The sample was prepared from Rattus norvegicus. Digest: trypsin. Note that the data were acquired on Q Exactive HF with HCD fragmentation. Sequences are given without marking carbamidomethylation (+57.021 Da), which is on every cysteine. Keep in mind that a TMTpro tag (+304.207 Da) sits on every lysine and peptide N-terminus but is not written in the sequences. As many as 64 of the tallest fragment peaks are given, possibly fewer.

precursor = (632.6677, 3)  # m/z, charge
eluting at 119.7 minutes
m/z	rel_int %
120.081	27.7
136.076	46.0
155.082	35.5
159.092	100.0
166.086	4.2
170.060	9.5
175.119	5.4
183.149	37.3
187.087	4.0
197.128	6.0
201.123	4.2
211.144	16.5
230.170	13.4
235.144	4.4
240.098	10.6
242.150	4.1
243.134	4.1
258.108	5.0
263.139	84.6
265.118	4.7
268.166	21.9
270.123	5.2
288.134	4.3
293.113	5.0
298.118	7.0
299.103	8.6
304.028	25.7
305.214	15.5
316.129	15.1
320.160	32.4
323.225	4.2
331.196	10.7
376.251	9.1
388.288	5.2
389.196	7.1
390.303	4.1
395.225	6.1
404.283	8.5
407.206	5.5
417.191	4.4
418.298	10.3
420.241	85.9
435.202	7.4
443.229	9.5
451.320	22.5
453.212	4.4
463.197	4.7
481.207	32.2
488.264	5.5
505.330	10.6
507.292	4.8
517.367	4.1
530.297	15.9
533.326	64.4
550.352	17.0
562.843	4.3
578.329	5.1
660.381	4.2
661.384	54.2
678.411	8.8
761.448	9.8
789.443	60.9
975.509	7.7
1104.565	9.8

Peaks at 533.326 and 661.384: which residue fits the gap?
Taking the difference yields 128.058, in agreement with glutamine (Q), residue mass 128.059.

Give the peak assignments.
mz,ion
166.086,y1
263.139,y2
320.160,y3
530.297,y5
420.241,b1
533.326,b2
661.384,b3
789.443,b4
1104.565,b6
505.330,a2
761.448,a4
155.082,internal GP
183.149,internal PL-CO
197.128,internal VP
211.144,internal PL
242.150,internal IQ
265.118,internal EY-CO
268.166,internal PLG
288.134,internal WE-CO
293.113,internal EY
298.118,internal WE-H2O
316.129,internal WE
120.081,F immonium
136.076,Y immonium
159.092,W immonium
305.214,intact tag

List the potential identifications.
DIQQWEYVPLGPF - firm

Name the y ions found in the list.
y1, y2, y3 and y5.

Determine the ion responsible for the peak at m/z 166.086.
Ion: y1. m/z: 166.086. Corresponds to the last residue (F), charge 1+.

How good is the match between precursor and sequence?
theoretical_mz=632.6669; error=+1.2 ppm.

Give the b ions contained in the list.
b1, b2, b3, b4 and b6.